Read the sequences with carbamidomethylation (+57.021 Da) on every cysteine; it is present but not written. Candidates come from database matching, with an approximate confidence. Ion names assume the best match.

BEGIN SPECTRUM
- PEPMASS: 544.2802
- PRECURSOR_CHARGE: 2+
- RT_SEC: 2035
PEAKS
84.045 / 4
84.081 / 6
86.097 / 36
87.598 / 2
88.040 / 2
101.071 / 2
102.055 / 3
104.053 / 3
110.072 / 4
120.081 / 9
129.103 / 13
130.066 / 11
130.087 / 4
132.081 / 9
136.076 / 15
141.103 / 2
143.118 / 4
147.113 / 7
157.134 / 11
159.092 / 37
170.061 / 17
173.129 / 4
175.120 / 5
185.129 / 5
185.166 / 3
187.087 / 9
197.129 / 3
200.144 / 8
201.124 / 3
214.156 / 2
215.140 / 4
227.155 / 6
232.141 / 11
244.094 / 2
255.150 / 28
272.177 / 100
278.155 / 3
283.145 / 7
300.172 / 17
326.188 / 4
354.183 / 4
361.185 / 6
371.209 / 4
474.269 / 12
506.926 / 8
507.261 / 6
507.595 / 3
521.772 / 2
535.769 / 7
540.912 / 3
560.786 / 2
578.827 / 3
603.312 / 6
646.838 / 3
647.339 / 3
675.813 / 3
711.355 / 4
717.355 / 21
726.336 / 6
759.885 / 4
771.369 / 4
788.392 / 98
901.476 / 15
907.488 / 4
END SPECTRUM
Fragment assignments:
ion	m/z
y1	175.120
y2	232.141
y3	361.185
y4	474.269
y5	603.312
y6	717.355
y7	788.392
y8	901.476
b2	300.172
b3	371.209
y7-NH3	771.369
a2	272.177
parent-NH3++	535.769
int. IA-CO	157.134
int. IA	185.129
int. NE	244.094
imm. E-H2O	84.045
imm. L/I	86.097
imm. E	102.055
imm. W	159.092
ID: WIANELEGR, 99%
Formula: C48H74N14O15; Monoisotopic mass: 1086.5458 Da; Neutral mass: 1086.546 Da; Order not shown by the fragments: none

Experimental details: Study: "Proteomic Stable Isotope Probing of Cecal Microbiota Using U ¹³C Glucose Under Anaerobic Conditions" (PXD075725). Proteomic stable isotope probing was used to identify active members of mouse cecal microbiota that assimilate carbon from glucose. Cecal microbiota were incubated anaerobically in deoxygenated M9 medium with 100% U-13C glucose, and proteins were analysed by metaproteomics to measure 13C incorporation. Sample details: organism: mouse cecal microbiota; treatment: 100% U-13C glucose labelling; medium: deoxygenated M9 medium with 0.3 g/L sodium thioglycolate; setting: anaerobic incubation. Proteolysis was carried out with trypsin. Data were collected with HCD fragmentation on Orbitrap Fusion Lumos.